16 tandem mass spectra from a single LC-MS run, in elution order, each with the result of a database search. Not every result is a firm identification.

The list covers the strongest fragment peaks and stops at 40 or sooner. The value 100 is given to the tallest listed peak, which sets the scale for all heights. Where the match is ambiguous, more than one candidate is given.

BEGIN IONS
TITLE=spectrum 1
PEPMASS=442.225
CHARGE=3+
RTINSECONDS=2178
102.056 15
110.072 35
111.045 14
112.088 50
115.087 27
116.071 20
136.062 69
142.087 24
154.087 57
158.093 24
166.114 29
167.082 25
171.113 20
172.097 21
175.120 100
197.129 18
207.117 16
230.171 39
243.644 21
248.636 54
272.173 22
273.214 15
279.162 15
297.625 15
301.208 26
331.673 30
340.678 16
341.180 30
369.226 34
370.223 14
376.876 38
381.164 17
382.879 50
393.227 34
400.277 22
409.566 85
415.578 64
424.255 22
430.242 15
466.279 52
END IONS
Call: (+229.16)-AVSGGS(+79.97)PERR, 0.70; alternatively (+229.16)-AVS(+79.97)GGSPERR, 0.25
Localization is not certain.
Organism: Mus musculus
Assigned peaks for the first candidate: imm. E = 102.056, imm. R-17 = 112.088, y1-17 = 158.093, y2^2 = 166.114, y1 = 175.120, intact tag = 230.171, a1 = 273.214, y4^2 = 279.162, b1 = 301.208, b2 = 400.277, prec-98^3 = 409.566

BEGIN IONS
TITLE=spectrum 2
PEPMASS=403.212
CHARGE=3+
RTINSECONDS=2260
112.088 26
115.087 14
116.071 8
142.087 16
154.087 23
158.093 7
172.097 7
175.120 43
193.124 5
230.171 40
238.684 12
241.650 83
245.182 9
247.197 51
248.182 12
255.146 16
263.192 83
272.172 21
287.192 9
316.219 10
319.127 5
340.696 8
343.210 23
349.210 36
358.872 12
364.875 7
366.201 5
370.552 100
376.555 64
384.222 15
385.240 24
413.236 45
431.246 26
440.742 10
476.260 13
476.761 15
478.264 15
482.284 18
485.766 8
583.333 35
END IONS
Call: (+229.16)-GGS(+79.97)PTRAPR, 0.95
Monoisotopic mass: 1206.6073 Da | Organism: Mus musculus
Assigned peaks: imm. R-17 = 112.088, y1-17 = 158.093, y1 = 175.120, intact tag = 230.171, y2-17 = 255.146, y2 = 272.172, b1 = 287.192, a2 = 316.219, y6-17^2 = 340.696, y3 = 343.210, y6^2 = 349.210, prec-98^3 = 370.552, b6-98^2 = 384.222, b3-98 = 413.236, y4-17 = 482.284, y5-17 = 583.333

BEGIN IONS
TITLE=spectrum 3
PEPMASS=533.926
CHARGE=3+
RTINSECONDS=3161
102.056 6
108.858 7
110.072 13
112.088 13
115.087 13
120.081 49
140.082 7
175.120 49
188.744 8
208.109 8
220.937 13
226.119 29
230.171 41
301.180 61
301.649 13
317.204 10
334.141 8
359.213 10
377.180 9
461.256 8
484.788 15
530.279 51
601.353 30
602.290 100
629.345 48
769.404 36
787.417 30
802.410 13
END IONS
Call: (+229.16)-SSGS(+79.97)VASLPQSDR, 0.98
Monoisotopic mass: 1598.7504 Da | Organism: Mus musculus
Assigned peaks: imm. R-17 = 112.088, y1 = 175.120, internal PQ = 226.119, intact tag = 230.171, y5^2 = 301.649, b1 = 317.204, y3 = 377.180, b3 = 461.256, b4-98 = 530.279, y5 = 602.290, b5-98 = 629.345, b7-98 = 787.417, y7 = 802.410

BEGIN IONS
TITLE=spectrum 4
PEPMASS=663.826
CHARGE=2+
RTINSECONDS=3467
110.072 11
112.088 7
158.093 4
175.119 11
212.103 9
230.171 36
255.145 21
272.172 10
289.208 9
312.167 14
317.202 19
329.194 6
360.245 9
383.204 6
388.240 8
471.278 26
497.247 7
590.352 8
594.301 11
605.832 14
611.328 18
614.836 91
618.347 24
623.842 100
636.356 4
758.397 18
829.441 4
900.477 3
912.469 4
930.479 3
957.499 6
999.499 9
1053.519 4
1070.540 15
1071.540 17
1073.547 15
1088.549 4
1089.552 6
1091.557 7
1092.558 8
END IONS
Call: (+229.16)-SAT(+79.97)FPNAGPR, 0.99
Monoisotopic mass: 1325.6332 Da | Organism: Mus musculus
Assigned peaks: imm. R-17 = 112.088, y1-17 = 158.093, y1 = 175.119, internal PN = 212.103, intact tag = 230.171, y2-17 = 255.145, y2 = 272.172, a1 = 289.208, y3-17 = 312.167, b1 = 317.202, y3 = 329.194, a2 = 360.245, y4-17 = 383.204, b2 = 388.240, b3-98 = 471.278, y5-17 = 497.247, y6-17 = 594.301, y6 = 611.328, prec-98^2 = 614.836, b4-98 = 618.347, y7 = 758.397, b6-98 = 829.441, b7-98 = 900.477, y9-98 = 912.469, b8-98 = 957.499

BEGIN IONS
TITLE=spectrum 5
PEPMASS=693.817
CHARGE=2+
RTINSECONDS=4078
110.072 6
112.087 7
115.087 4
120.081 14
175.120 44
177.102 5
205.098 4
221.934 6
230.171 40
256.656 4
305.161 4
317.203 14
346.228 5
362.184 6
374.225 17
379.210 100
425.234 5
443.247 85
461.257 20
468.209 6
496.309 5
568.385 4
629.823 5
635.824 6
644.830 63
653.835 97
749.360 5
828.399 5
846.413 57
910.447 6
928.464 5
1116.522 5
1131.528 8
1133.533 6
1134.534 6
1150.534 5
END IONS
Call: (+229.16)-SGS(+79.97)PPASDGFR, 0.98
Monoisotopic mass: 1385.6179 Da | Organism: Mus musculus
Assigned peaks: imm. R-17 = 112.087, imm. F = 120.081, y1 = 175.120, internal GF-28 = 177.102, internal GF = 205.098, intact tag = 230.171, y2-17 = 305.161, b1 = 317.203, a2 = 346.228, y3-17 = 362.184, b2 = 374.225, y3 = 379.210, b3-98 = 443.247, internal PPASD = 468.209, prec-98^2 = 644.830, y7 = 749.360, y8-18 = 828.399, y8 = 846.413, b8-98 = 910.447

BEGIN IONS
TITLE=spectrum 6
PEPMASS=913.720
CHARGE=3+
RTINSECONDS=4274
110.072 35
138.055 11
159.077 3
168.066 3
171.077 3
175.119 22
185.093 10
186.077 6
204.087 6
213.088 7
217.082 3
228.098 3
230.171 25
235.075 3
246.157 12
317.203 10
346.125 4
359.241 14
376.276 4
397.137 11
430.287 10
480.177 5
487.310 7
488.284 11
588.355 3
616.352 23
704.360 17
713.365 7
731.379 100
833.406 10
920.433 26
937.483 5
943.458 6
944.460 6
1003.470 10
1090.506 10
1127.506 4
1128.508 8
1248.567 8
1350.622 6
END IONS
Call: (+229.16)-SLGEDPDS(+79.97)DTTGTSM(+15.99)SESEELAR, 0.30; alternatively (+229.16)-SLGEDPDSDTTGTS(+79.97)M(+15.99)SESEELAR, 0.25; alternatively (+229.16)-SLGEDPDSDTTGT(+79.97)SM(+15.99)SESEELAR, 0.15; alternatively (+229.16)-SLGEDPDSDTT(+79.97)GTSM(+15.99)SESEELAR, 0.15
Localization is not certain.
Organism: Mus musculus
Assigned peaks for the first candidate: internal TG = 159.077, y1 = 175.119, internal DP-28 = 185.093, internal DP = 213.088, internal DT = 217.082, intact tag = 230.171, internal SM(+15.99) = 235.075, y2 = 246.157, b1 = 317.203, internal ESE = 346.125, y3 = 359.241, b2 = 430.287, b3 = 487.310, y4 = 488.284, a4 = 588.355, b4 = 616.352, y6 = 704.360, b5-18 = 713.365, b5 = 731.379, y7 = 833.406, y8 = 920.433, b7 = 943.458, b7 iso1 = 944.460, y9-64 = 1003.470, y10-64 = 1090.506, b9-98 = 1127.506, y12-64 = 1248.567

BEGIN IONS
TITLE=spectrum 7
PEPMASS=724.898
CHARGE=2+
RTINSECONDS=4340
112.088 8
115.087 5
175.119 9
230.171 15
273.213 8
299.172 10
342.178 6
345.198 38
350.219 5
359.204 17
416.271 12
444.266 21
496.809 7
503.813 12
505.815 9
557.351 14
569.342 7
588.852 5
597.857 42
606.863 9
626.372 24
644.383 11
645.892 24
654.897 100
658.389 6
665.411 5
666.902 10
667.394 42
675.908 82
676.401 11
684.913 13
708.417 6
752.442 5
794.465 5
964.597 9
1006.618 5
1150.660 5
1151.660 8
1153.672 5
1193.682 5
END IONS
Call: (+229.16)-DVLS(+79.97)PLRPSR, 0.99
Monoisotopic mass: 1447.7751 Da | Organism: Mus musculus
Assigned peaks: imm. R-17 = 112.088, y1 = 175.119, intact tag = 230.171, y3-17 = 342.178, b1 = 345.198, y3 = 359.204, a2 = 416.271, b2 = 444.266, b7-98^2 = 496.809, y9-98^2 = 503.813, b3 = 557.351, b9-98^2 = 588.852, b4-98 = 626.372, prec-98^2 = 675.908, y6-17 = 708.417, y7-98 = 794.465, y9-98 = 1006.618

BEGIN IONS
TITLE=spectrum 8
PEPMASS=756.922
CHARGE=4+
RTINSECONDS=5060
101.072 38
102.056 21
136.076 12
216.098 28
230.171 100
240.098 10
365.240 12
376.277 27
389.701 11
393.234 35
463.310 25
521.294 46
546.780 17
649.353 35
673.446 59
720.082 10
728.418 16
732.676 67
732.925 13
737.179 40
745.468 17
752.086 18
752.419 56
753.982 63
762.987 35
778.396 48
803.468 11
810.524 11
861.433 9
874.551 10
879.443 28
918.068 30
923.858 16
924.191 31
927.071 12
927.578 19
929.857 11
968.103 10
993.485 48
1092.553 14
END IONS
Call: (+229.16)-YQQETNVSQLPGRPK(+229.16)S(+79.97)PLSK(+229.16), 0.98
Monoisotopic mass: 3023.6414 Da | Organism: Mus musculus
Assigned peaks: imm. Q = 101.072, imm. E = 102.056, imm. Y = 136.076, internal TN = 216.098, intact tag = 230.171, a1 = 365.240, y1 = 376.277, b1 = 393.234, y2 = 463.310, b2 = 521.294, b3 = 649.353, y4 = 673.446, prec-18^4 = 752.419, y10-98^2 = 753.982, b4 = 778.396, y11-98^2 = 810.524, b5-18 = 861.433, y12-98^2 = 874.551, b5 = 879.443, y13-98^2 = 918.068, b6 = 993.485, b7 = 1092.553

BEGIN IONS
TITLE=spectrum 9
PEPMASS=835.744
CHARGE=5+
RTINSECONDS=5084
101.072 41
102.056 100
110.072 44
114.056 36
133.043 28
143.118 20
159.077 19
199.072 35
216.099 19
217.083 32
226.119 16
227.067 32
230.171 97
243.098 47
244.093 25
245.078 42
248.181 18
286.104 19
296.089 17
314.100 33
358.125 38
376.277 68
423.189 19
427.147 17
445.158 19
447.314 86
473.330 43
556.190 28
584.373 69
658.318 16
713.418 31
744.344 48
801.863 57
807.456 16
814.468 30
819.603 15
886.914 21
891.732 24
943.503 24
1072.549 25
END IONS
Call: (+42.01)-AEDSESAAS(+79.97)QQSLELDDQDTC(+57.02)GIDGDNEEETEHAK(+229.16), 0.40; alternatively (+42.01)-AEDSES(+79.97)AASQQSLELDDQDTC(+57.02)GIDGDNEEETEHAK(+229.16), 0.15; alternatively (+42.01)-AEDSESAASQQS(+79.97)LELDDQDTC(+57.02)GIDGDNEEETEHAK(+229.16), 0.15; alternatively (+42.01)-AEDS(+79.97)ESAASQQSLELDDQDTC(+57.02)GIDGDNEEETEHAK(+229.16), 0.10
Localization is not certain.
Organism: Mus musculus
Assigned peaks for the first candidate: imm. Q = 101.072, imm. E = 102.056, imm. H = 110.072, b1 = 114.056, imm. C(cam) = 133.043, internal SA = 159.077, internal SE-18 = 199.072, internal QS = 216.099, internal SE = 217.083, internal ED-18 = 227.067, intact tag = 230.171, b2 = 243.098, internal DQ = 244.093, internal ED = 245.078, b3 = 358.125, y1 = 376.277, b4-18 = 427.147, b4 = 445.158, y2 = 447.314, b5-18 = 556.190, y3 = 584.373, y9^2 = 658.318, y4 = 713.418, y11^2 = 744.344, y12^2 = 801.863, y5 = 814.468, y14^2 = 886.914, y6 = 943.503, y7 = 1072.549

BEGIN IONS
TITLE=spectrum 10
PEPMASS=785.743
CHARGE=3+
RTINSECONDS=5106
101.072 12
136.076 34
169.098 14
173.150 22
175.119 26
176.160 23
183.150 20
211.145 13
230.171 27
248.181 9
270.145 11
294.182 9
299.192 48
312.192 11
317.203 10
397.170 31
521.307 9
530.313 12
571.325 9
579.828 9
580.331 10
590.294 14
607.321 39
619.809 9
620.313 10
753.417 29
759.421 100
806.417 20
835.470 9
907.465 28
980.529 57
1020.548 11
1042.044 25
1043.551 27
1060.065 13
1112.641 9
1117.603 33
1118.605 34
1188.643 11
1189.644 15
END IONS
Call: (+229.16)-S(+79.97)PPRASYVAPLTAQPATYR, 0.70; alternatively (+229.16)-SPPRASY(+79.97)VAPLTAQPATYR, 0.15; alternatively (+229.16)-SPPRAS(+79.97)YVAPLTAQPATYR, 0.05
Localization is not certain.
Assigned peaks for the first candidate: imm. Q = 101.072, imm. Y = 136.076, y1 = 175.119, intact tag = 230.171, internal PAT = 270.145, internal PLT-18 = 294.182, internal PLT = 312.192, b1 = 397.170, y5-17 = 590.294, y5 = 607.321, b9^2 = 619.809, b9^2 iso1 = 620.313, y7 = 806.417, y8 = 907.465, y9 = 1020.548, y10 = 1117.603, y10 iso1 = 1118.605, y11 = 1188.643, y11 iso1 = 1189.644

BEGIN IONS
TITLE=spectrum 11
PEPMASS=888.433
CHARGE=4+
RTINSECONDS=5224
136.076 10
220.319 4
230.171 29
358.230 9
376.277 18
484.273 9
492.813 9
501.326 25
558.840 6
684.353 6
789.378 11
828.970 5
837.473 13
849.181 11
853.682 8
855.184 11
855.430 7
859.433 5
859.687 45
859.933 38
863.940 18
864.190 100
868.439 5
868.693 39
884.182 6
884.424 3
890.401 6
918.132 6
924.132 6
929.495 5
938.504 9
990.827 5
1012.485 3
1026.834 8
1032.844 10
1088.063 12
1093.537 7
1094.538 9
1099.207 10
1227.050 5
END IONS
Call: (+229.16)-QGS(+79.97)AESYTSRPSDSDVSLEEDREALRK(+229.16), 0.85
Monoisotopic mass: 3549.6990 Da | Organism: Mus musculus
Assigned peaks: imm. Y = 136.076, intact tag = 230.171, b1 = 358.230, y1 = 376.277, b3-98 = 484.273, y6-17^2 = 492.813, y6^2 = 501.326, y7^2 = 558.840, b5-98 = 684.353, b13-98^2 = 789.378, y12-17^2 = 828.970, y12^2 = 837.473, prec-98^4 = 863.940, prec-17^4 = 884.182, b15-98^2 = 890.401, y14-18^2 = 929.495, y14^2 = 938.504, y17^2 = 1088.063

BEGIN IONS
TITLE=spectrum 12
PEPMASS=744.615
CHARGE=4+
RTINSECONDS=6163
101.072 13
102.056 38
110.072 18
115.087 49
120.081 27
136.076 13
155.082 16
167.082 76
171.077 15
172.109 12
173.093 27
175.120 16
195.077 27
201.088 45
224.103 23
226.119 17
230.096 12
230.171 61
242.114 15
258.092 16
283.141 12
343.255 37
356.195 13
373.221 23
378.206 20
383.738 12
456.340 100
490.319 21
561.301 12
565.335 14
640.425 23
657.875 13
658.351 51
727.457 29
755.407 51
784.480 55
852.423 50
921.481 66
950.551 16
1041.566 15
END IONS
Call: (+229.16)-LLPSSGPC(+57.02)VAEVSTAEEPS(+79.97)PPSTPTR, 0.90
Monoisotopic mass: 2974.4198 Da | Organism: Mus musculus
Assigned peaks: imm. E = 102.056, internal GP = 155.082, internal TA = 173.093, y1 = 175.120, internal AE = 201.088, internal SGP-18 = 224.103, internal PC(+57.02)-28 = 230.096, intact tag = 230.171, internal SGP = 242.114, internal PC(+57.02) = 258.092, b1 = 343.255, y3-17 = 356.195, y3 = 373.221, y7^2 = 378.206, b2 = 456.340, y5 = 561.301, b4 = 640.425, y6 = 658.351, b5 = 727.457, y7 = 755.407, b6 = 784.480, y9-98 = 921.481, b8 = 1041.566

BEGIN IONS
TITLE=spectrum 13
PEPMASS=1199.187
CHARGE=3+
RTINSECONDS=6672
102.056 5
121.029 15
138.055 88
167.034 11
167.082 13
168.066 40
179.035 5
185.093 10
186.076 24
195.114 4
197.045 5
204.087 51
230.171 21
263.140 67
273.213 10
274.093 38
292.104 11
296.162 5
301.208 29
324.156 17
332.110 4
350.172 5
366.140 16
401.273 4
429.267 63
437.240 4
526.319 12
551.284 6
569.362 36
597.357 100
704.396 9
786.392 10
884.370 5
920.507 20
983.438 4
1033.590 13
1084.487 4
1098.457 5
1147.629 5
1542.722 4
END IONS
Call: (+229.16)-AQPAPPELNSESEDYS(+79.97)PSSSETVRS(+79.97)PNSPF, 0.25; alternatively (+229.16)-AQPAPPELNS(+79.97)ESEDYSPSSSETVRS(+79.97)PNSPF, 0.10; alternatively (+229.16)-AQPAPPELNSESEDY(+79.97)SPSSSETVRS(+79.97)PNSPF, 0.05; alternatively (+229.16)-AQPAPPELNSESEDYSPSSS(+79.97)ETVRS(+79.97)PNSPF, 0.05
Localization is not certain.
Assigned peaks for the first candidate: imm. E = 102.056, internal PS-18 = 167.082, internal PS = 185.093, internal PP = 195.114, intact tag = 230.171, y2 = 263.140, a1 = 273.213, b1 = 301.208, internal PPE = 324.156, internal SED = 332.110, y3 = 350.172, a2 = 401.273, b2 = 429.267, internal PPEL = 437.240, b3 = 526.319, internal PPELN = 551.284, a4 = 569.362, b4 = 597.357, y7-98 = 786.392, y7 = 884.370, b7 = 920.507, y8 = 983.438, b8 = 1033.590, y9 = 1084.487, b9 = 1147.629

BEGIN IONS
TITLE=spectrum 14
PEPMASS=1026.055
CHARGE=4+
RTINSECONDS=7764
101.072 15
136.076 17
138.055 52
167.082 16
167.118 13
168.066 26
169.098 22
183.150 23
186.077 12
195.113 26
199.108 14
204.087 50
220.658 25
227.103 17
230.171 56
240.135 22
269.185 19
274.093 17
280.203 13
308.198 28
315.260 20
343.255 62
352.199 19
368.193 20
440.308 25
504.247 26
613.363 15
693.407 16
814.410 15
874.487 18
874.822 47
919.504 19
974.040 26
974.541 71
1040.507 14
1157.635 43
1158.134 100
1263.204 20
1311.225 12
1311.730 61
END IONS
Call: (+229.16)-LPPPPDQLS(+79.97)PEPPLPAAQPLTSASTLTRPEVPQPPR, 0.60
Assigned peaks: imm. Q = 101.072, intact tag = 230.171, internal PAA = 240.135, internal PPL = 308.198, a1 = 315.260, b1 = 343.255, y3-17 = 352.199, internal PAAQ = 368.193, b2 = 440.308, internal PPPPD = 504.247, y6 = 693.407, y25^3 = 874.487, y25^3 iso1 = 874.822, y8 = 919.504, y18^2 = 974.040, y22^2 = 1157.635, y22^2 iso1 = 1158.134, y25^2 = 1311.225

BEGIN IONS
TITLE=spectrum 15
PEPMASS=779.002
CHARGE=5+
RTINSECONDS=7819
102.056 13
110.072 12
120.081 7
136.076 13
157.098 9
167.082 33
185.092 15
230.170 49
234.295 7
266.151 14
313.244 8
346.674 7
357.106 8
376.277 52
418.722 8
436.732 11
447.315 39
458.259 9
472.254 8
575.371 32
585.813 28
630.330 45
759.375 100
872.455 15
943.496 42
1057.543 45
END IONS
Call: (+229.16)-SPTDEIANLVPSVQYSDK(+229.16)ASLGSDDS(+79.97)TQAK(+229.16), 0.20; alternatively (+229.16)-SPTDEIANLVPSVQYSDK(+229.16)AS(+79.97)LGSDDSTQAK(+229.16), 0.15; alternatively (+229.16)-SPTDEIANLVPSVQYSDK(+229.16)ASLGS(+79.97)DDSTQAK(+229.16), 0.10; alternatively (+229.16)-SPTDEIANLVPS(+79.97)VQYSDK(+229.16)ASLGSDDSTQAK(+229.16), 0.10
Localization is not certain.
Assigned peaks for the first candidate: imm. E = 102.056, imm. Y = 136.076, internal PS-28 = 157.098, internal PS-18 = 167.082, internal PS = 185.092, intact tag = 230.170, y1 = 376.277, y2 = 447.315, y3 = 575.371, b4 = 630.330, b5 = 759.375, b6 = 872.455, b7 = 943.496, b8 = 1057.543

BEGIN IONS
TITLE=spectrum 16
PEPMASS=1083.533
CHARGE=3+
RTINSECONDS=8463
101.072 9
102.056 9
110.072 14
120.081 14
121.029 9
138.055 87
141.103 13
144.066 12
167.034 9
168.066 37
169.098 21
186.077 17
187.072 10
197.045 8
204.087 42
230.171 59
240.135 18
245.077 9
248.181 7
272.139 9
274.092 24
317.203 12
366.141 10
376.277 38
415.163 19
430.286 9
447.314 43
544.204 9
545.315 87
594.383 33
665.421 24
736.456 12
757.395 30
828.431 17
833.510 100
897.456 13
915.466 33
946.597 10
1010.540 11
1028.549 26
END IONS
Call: (+229.16)-SLDPDASLTS(+79.97)FDEVDSGEQLPAAFAK(+229.16), 0.50; alternatively (+229.16)-SLDPDASLT(+79.97)SFDEVDSGEQLPAAFAK(+229.16), 0.30; alternatively (+229.16)-SLDPDASLTSFDEVDS(+79.97)GEQLPAAFAK(+229.16), 0.15
Localization is not certain.
Organism: Mus musculus
Assigned peaks for the first candidate: imm. Q = 101.072, imm. E = 102.056, imm. F = 120.081, internal PA-28 = 141.103, internal PA = 169.098, internal DA = 187.072, intact tag = 230.171, internal PAA = 240.135, internal DE = 245.077, b1 = 317.203, y1 = 376.277, b2 = 430.286, y2 = 447.314, b3 = 545.315, y3 = 594.383, y4 = 665.421, y5 = 736.456, b5 = 757.395, b6 = 828.431, y6 = 833.510, b7-18 = 897.456, b7 = 915.466, y7 = 946.597, b8-18 = 1010.540, b8 = 1028.549

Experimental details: Sampled organism(s): Mus musculus. The proteins had been digested by trypsin. Fragmentation by HCD.